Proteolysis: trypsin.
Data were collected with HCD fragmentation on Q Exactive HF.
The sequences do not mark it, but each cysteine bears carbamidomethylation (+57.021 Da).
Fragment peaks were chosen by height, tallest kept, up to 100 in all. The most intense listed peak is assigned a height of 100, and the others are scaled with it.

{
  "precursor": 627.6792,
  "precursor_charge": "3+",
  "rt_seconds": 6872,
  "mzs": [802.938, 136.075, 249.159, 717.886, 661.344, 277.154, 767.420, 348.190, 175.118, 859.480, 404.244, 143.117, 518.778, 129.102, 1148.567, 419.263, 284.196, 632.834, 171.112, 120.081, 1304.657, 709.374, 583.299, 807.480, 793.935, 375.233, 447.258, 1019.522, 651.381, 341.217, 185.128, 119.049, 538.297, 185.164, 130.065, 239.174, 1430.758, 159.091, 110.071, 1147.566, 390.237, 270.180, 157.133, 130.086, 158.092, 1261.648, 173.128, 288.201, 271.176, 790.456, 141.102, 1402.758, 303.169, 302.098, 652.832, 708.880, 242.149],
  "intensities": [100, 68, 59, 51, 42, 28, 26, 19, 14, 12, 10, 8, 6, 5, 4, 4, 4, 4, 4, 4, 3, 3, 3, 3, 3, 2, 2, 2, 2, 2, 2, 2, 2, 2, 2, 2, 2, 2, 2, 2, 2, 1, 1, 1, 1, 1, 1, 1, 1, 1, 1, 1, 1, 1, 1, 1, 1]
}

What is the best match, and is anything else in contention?
YLAVLGVENDRLYSIR [near certain]

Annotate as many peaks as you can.
802.938 y14^2; 136.075 imm Y; 249.159 a2; 717.886 y12^2; 661.344 y11^2; 277.154 b2; 767.420 y13^2; 348.190 b3; 175.118 y1; 859.480 y15^2; 404.244 y6^2; 143.117 internal AV-28; 518.778 y8^2; 1148.567 y9-17; 419.263 a4; 284.196 internal LAV; 632.834 y10^2; 171.112 internal AV; 1304.657 y11-17; 709.374 y12-17^2; 583.299 y9^2; 807.480 y6; 793.935 y14-18^2; 375.233 y3; 447.258 b4; 1019.522 y8-17; 651.381 y5; 341.217 internal AVLG; 185.128 internal LA; 538.297 y4; 270.180 internal VLG; 157.133 internal LA-28; 158.092 y1-17; 288.201 y2; 271.176 y2-17; 790.456 y6-17; 652.832 y11-17^2; 708.880 y12-18^2

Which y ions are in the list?
y1, y2, y3, y4, y5, y6, y8, y9, y10, y11, y12, y13, y14 and y15.

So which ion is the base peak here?
At m/z 802.938: y14^2, corresponding to the last 14 residues (AVLGVENDRLYSIR), charge 2+.